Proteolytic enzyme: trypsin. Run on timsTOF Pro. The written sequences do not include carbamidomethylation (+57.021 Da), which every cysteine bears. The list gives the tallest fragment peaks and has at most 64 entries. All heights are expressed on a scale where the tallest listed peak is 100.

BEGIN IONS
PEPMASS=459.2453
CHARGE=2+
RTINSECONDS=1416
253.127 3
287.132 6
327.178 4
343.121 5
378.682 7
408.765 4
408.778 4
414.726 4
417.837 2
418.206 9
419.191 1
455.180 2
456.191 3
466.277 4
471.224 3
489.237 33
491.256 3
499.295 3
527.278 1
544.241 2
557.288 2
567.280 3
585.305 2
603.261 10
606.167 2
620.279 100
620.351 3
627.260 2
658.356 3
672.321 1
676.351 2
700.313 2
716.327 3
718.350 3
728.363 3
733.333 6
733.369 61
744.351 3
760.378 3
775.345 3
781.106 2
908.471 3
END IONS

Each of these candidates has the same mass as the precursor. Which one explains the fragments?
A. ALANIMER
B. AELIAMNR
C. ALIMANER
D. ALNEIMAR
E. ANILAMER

Option: C; peptide: ALIMANER. b and y ion matches: 1 for A, 0 for B, 4 for C, 1 for D and 0 for E.

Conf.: 98%
Peak assignments: 287.132 y2-NH3 | 414.726 y7-H2O(2+) | 418.206 y3 | 471.224 y4-H2O | 489.237 y4 | 603.261 y5-NH3 | 620.279 y5 | 716.327 y6-NH3 | 733.369 y6